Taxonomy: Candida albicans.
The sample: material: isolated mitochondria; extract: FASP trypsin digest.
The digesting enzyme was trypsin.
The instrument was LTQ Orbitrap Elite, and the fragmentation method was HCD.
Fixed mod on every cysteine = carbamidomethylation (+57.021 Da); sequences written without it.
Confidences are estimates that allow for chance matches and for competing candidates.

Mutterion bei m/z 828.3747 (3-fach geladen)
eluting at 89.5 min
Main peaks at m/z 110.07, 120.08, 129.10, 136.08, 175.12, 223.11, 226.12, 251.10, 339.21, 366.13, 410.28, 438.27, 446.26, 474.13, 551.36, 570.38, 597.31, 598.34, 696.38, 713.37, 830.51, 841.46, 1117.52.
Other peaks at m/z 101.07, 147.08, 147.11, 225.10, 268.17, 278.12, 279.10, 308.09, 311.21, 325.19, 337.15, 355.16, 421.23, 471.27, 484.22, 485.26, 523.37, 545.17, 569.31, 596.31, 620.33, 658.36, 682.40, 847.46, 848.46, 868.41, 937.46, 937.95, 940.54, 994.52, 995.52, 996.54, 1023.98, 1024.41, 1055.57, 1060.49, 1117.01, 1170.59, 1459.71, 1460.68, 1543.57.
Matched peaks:
175.12 y1 +R
485.26 y3 +YF
598.34 y4 +I
713.37 y5 +D
841.46 y6 +K
421.23 y6^2
940.54 y7 +V
1055.57 y8 +D
1170.59 y9 +D
1459.71 y12 +STT
868.41 y14^2 +FE
1023.98 y17^2 +SSH
1117.01 y19^2 +DA
251.10 b2 +SY
366.13 b3 +D
1024.41 b9
1543.57 b14
223.11 a2
225.10 int. SH
279.10 int. YD
110.07 imm(H)
120.08 imm(F)
136.08 imm(Y)
1117.52 y19^2 isotope
Top candidate: SYDASSHFESTTDDVKDIYFR (high, 99%)
Mods: none
Calculated mass: 2482.0925 Da
Share of listed intensity explained: 44%
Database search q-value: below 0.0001
Protein match: Rab GDP dissociation inhibitor (GDI1, A0A1D8PFX8)
Taxon: Candida albicans
Precursor neutral mass: 2482.102 Da